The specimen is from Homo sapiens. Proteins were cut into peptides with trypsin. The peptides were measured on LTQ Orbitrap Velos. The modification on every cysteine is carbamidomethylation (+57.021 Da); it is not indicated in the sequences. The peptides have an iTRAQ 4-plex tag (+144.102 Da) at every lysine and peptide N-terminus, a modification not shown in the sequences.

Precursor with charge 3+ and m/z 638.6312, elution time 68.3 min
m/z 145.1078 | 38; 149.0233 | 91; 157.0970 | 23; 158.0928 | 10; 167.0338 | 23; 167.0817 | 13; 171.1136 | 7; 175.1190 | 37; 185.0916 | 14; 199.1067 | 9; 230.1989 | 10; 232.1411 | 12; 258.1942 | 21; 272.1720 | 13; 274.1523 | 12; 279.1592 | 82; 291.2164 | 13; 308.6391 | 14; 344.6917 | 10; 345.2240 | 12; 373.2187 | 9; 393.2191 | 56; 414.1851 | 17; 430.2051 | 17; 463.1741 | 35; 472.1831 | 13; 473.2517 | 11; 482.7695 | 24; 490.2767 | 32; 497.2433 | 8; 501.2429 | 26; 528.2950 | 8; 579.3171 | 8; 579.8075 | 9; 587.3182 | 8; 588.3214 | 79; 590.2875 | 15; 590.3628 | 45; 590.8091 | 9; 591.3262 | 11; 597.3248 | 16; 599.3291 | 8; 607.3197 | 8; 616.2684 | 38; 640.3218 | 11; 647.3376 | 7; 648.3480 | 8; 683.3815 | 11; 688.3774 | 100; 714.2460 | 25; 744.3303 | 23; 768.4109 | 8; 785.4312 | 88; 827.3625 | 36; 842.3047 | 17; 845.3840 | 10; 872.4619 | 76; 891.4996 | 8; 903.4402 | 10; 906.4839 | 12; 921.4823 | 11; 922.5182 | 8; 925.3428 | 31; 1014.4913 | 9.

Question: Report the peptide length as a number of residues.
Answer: A total of 16 residues.

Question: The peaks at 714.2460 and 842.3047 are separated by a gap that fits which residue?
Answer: Difference 128.0587, in line with glutamine (Q) (residue mass 128.0586).

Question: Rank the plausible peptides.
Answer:
1. SES[Phospho]ADQTVSPPTPFAR 95%

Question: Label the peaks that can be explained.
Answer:
tag ion: 145.1078
int(SP-CO): 157.0970
y1-NH3: 158.0928
int(SP-H2O): 167.0817
int(PT-CO): 171.1136
y1: 175.1190
int(SP): 185.0916
int(PT): 199.1067
b1: 232.1411
y6^2: 344.6917
int(PPTP): 393.2191
b3-H3PO4: 430.2051
y4-NH3: 473.2517
y4: 490.2767
b4-H3PO4: 501.2429
y5: 591.3262
b5-H3PO4: 616.2684
y6: 688.3774
b5: 714.2460
b6-H3PO4: 744.3303
y7-NH3: 768.4109
y7: 785.4312
b6: 842.3047
y8: 872.4619
b7-H2O: 925.3428

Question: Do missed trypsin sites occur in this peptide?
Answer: No missed cleavages.

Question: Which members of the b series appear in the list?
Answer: b1, b5 and b6.

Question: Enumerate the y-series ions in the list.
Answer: y1, y4, y5, y6, y7 and y8.

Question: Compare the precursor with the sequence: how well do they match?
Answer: m/z (calc) = 638.6303; error = +1.5 ppm.